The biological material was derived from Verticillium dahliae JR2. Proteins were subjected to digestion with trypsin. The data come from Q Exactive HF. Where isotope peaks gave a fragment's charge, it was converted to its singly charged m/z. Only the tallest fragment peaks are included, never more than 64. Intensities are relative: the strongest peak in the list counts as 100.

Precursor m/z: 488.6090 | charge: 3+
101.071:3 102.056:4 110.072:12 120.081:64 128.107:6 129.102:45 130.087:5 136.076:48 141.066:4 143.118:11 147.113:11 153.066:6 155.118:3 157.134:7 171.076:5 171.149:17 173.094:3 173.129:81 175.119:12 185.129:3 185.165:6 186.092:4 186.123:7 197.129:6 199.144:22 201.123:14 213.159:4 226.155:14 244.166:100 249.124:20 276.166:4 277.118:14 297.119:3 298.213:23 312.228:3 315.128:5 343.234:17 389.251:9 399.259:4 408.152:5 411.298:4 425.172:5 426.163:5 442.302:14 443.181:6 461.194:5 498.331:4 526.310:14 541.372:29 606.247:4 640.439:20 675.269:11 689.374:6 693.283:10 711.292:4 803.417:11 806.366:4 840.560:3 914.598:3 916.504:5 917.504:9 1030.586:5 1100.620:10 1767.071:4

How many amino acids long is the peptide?
Length: 14 residues.

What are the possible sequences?
QSGSTYSLVVVVPK
Estimated probability: 0.99

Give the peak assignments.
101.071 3 a1
102.056 4 ?
110.072 12 ?
120.081 64 ?
128.107 6 ?
129.102 45 y1-18
130.087 5 y1-17
136.076 48 imm(Y)
141.066 4 ?
143.118 11 ?
147.113 11 y1
153.066 6 ?
155.118 3 ?
157.134 7 ?
171.076 5 ?
171.149 17 ?
173.094 3 ?
173.129 81 ?
175.119 12 ?
185.129 3 ?
185.165 6 ?
186.092 4 ?
186.123 7 ?
197.129 6 ?
199.144 22 ?
201.123 14 ?
213.159 4 ?
226.155 14 y2-18
244.166 100 y2
249.124 20 ?
276.166 4 ?
277.118 14 ?
297.119 3 ?
298.213 23 internal-VVV
312.228 3 internal-LVV
315.128 5 ?
343.234 17 y3
389.251 9 ?
399.259 4 internal-SLVV
408.152 5 ?
411.298 4 internal-LVVV
425.172 5 ?
426.163 5 ?
442.302 14 y4
443.181 6 ?
461.194 5 b5
498.331 4 ?
526.310 14 ?
541.372 29 y5
606.247 4 b6-18
640.439 20 y6
675.269 11 ?
689.374 6 ?
693.283 10 b7-18
711.292 4 b7
803.417 11 ?
806.366 4 b8-18
840.560 3 y8
914.598 3 ?
916.504 5 ?
917.504 9 ?
1030.586 5 ?
1100.620 10 ?
1767.071 4 ?

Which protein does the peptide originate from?
CENP-V/GFA domain-containing protein (BJF96_g9300, A0A2J8DU20), residues 35 to 48.